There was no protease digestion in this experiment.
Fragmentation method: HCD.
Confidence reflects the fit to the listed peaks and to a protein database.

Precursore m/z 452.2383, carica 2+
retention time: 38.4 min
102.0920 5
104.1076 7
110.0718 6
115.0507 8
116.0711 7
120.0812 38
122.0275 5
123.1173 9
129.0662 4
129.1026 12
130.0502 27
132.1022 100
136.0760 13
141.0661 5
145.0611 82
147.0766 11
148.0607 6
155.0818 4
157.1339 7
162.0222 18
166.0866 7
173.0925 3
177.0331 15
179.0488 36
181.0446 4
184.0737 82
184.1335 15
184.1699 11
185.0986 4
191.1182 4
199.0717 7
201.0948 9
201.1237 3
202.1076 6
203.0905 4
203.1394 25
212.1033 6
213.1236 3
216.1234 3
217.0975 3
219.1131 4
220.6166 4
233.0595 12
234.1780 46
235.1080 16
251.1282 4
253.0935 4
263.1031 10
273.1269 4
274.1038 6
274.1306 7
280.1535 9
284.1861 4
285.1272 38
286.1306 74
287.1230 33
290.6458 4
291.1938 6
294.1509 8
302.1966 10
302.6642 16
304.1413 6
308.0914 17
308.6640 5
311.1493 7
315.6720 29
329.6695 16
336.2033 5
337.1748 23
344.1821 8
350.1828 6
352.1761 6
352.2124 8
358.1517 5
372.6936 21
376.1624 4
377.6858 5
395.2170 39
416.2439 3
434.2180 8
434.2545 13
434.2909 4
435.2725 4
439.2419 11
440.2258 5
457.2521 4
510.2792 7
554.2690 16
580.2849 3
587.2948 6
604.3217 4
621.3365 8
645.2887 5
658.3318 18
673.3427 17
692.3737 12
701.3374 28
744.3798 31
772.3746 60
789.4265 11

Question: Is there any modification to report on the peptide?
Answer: No modifications to list.

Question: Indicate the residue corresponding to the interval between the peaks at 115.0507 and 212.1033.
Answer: The difference is 97.0526, which corresponds to proline (P), residue mass 97.0528.

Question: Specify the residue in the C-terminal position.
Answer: It is leucine or isoleucine (L/I).

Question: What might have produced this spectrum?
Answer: GGPARDFAL - 99%

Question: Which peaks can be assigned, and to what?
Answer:
mz,ion
132.1022,y1
772.3746,b8
395.2170,y7++
120.0812,immonium F
744.3798,a8
701.3374,b7
203.1394,y2
658.3318,int. PARDFA
673.3427,a7
554.2690,b6
692.3737,y6
439.2419,b5
789.4265,y7
621.3365,y5
115.0507,b2
587.2948,int. PARDF
212.1033,b3
440.2258,int. PARD
377.6858,b8-H2O++